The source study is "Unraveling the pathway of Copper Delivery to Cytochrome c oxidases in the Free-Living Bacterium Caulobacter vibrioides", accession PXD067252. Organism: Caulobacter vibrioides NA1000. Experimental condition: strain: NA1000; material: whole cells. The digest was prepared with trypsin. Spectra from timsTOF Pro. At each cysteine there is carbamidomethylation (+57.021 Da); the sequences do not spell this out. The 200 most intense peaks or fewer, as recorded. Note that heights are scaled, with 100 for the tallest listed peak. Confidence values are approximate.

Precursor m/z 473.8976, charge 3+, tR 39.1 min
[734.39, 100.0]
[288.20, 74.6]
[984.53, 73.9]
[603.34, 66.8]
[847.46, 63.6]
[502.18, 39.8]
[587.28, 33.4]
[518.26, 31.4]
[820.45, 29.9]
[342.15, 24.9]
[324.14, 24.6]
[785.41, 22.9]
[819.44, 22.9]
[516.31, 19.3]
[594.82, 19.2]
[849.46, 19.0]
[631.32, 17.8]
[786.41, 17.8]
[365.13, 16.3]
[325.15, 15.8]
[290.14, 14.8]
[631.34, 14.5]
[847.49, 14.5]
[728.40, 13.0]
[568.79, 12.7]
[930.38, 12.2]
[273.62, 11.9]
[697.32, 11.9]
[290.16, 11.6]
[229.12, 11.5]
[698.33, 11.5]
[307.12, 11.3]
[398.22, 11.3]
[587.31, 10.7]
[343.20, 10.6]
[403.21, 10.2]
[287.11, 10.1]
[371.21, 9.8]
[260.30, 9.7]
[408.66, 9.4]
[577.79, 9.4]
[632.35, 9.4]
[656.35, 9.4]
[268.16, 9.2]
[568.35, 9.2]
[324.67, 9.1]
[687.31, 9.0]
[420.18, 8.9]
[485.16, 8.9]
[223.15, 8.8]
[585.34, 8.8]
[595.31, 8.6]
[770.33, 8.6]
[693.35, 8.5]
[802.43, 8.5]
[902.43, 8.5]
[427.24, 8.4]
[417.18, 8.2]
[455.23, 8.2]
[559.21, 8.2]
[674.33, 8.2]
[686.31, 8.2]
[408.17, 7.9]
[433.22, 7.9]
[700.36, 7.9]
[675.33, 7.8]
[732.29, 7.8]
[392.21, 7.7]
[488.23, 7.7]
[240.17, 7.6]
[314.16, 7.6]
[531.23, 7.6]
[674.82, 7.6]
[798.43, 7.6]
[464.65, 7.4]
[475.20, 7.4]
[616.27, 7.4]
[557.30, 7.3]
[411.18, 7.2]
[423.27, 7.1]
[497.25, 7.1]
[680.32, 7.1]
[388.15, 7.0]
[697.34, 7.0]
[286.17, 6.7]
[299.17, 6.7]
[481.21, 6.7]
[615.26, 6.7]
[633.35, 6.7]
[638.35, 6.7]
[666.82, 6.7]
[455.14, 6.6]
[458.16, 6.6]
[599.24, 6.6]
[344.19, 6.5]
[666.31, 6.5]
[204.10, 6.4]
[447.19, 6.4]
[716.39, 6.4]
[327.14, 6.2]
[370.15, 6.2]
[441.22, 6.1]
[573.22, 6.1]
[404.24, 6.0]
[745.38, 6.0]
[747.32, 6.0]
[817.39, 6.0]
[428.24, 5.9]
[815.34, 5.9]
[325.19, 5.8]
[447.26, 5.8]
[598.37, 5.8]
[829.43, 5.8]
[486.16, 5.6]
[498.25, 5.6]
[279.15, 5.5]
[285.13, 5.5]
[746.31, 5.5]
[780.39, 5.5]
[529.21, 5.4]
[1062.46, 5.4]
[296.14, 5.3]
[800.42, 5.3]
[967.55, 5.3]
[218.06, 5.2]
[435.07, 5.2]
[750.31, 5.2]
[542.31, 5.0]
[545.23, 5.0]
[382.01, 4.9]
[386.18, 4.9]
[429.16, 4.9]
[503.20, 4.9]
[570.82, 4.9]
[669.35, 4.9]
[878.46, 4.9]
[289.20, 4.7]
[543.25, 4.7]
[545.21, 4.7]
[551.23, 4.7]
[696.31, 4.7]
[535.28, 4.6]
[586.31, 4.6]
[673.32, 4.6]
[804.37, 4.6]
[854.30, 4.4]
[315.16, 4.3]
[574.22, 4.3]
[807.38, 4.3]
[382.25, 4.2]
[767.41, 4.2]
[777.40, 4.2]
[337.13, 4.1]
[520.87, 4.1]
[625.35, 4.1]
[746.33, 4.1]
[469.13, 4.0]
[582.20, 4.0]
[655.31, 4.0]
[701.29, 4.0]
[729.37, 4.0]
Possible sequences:
  ACGFHLMSLDLR: 99%
Modified residues: only the fixed ones; Chemical formula: C61H98N18O17S2; Precursor error: -6.3 ppm; Bond coverage: 8 of 11; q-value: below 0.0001; Protein match: Phosphoenolpyruvate carboxylase (ppc, Q9A871); Position in protein: 403-414; Precursor neutral mass: 1418.671 Da; Residues the ladder does not order: G3-F4, L9-D10, L11-R12
Assignments:
287.11 → b5^2
288.20 → y2
342.15 → int. GFH
398.22 → int. FHL
447.19 → int. MSLD
502.18 → int. CGFH
516.31 → y4
557.30 → y9-18^2
573.22 → b5
574.22 → b5 iso1
585.34 → y5-18
586.31 → y5-17
594.82 → y10^2
603.34 → y5
666.31 → y11-17^2
666.82 → y11-17^2 iso1
674.82 → y11^2
686.31 → b6
734.39 → y6
847.46 → y7
984.53 → y8